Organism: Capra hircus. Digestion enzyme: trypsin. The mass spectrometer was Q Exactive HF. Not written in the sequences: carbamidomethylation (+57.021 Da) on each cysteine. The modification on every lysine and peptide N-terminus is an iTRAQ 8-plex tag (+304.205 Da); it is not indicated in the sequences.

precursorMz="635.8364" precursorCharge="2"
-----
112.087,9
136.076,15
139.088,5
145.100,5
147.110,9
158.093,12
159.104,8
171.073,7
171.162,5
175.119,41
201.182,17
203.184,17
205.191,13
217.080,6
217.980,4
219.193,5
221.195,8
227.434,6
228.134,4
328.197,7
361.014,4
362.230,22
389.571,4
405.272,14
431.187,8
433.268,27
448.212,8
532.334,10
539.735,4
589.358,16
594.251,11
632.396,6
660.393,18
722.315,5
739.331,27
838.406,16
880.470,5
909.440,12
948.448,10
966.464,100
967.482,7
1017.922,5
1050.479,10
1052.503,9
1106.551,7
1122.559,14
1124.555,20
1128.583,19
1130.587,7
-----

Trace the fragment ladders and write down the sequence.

Precursor m/z 635.8364, charge 2+, neutral mass 1269.658 Da.

y series, reading in from the C-terminus, initial value water plus a proton (19.018):
y1 175.119: +156.101 = R
y? 448.212: +273.093 = a gap consistent with S + W
y? 739.331: +291.119 = a gap consistent with Q + Y
y? 838.406: +99.075 = V
y? 909.440: +71.034 = A
Interval from the last y ion to the full peptide (MH+): 361.23 = G with the terminal +304.21

b-ion series, N-terminus onward, starting at 1.007 (a proton):
b1 362.230: +361.223 = G with the terminal +304.21
b2 433.268: +71.038 = A
b3 532.334: +99.066 = V
b4 589.358: +57.024 = G
b5 660.393: +71.035 = A
b7 880.470: +220.077 = a gap consistent with G + Y
What remains between the final b ion and the whole peptide (MH+, less water)? 372.18 = an unresolved gap

Between the cleavages of b 660.393 and y 448.212, by the precursor mass: 163.07 = Y
Between the cleavages of b 880.470 and y 448.212, by the precursor mass: 57.01 = G
Between the cleavages of b 880.470 and y 175.119, by the precursor mass: 216.08 = a gap consistent with D + T, or E + S

What the steps support is GAVGAYG(216.08 Da)R; they leave the rest open.

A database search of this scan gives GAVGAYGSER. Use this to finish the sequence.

SE accounts for the 216.08 gap (calc. 216.075).
The peptide's calculated mass is 1269.662 Da.

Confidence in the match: almost certain, 99%
Peak annotations: y1 at 175.119; y4 at 448.212; y7 at 739.331; y8 at 838.406; y9 at 909.440; b1 at 362.230; b2 at 433.268; b3 at 532.334; b4 at 589.358; b5 at 660.393; b7 at 880.470; y1-NH3 at 158.093; y4-NH3 at 431.187; y5-NH3 at 594.251; y7-NH3 at 722.315; a2 at 405.272; a5 at 632.396; int(SE) at 217.080; int(AVG) at 228.134; imm. R-NH3 at 112.087; imm. Y at 136.076